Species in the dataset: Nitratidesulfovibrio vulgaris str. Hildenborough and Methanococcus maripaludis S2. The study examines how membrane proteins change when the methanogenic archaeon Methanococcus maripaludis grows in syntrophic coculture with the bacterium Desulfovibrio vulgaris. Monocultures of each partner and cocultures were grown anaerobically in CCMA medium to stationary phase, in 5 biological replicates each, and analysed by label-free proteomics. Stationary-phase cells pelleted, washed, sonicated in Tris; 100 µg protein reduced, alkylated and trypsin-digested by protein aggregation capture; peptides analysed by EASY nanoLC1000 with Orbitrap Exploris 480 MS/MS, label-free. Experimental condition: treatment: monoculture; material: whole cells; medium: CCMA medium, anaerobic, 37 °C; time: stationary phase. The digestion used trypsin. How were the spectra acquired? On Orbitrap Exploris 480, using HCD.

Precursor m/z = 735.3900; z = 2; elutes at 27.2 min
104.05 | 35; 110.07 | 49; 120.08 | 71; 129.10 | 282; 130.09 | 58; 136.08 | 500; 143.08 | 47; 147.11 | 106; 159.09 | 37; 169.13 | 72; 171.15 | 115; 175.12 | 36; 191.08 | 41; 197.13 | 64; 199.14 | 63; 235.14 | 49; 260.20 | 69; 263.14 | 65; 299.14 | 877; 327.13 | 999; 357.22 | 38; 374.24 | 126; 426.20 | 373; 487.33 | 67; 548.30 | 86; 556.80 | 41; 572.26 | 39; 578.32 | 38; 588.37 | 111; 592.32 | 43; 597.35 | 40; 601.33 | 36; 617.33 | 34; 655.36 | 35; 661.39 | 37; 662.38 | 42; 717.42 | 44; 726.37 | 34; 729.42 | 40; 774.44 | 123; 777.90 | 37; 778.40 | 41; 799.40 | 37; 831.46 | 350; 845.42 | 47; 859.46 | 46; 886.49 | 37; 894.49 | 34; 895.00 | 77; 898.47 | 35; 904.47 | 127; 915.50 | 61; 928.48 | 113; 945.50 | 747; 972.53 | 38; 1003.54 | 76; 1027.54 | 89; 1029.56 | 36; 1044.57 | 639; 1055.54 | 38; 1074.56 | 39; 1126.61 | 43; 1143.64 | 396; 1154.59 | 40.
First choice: YYVVNGGETLNLK (99%)
Chemical formula: C67H104N16O21
Monoisotopic mass: 1468.7562 Da
Bond coverage: 11 of 12
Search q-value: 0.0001
From protein: ATP/GTP-binding site motif A (P-loop):ABC transporter:AAA ATPase (MMP1630, Q6LWS6)
Species: Methanococcus maripaludis
Observed mass: 1468.765 Da
Peaks accounted for: {"129.10": "y1-H2O", "130.09": "y1-NH3", "136.08": "Imm-Y", "147.11": "y1", "171.15": "int VV-CO", "199.14": "int VV", "235.14": "int YV-CO", "260.20": "y2", "263.14": "int YV", "299.14": "a2", "327.13": "b2", "374.24": "y3", "426.20": "b3", "487.33": "y4", "588.37": "y5", "717.42": "y6", "774.44": "y7", "831.46": "y8", "928.48": "y9-NH3", "945.50": "y9", "1027.54": "y10-NH3", "1044.57": "y10", "1126.61": "y11-NH3", "1143.64": "y11"}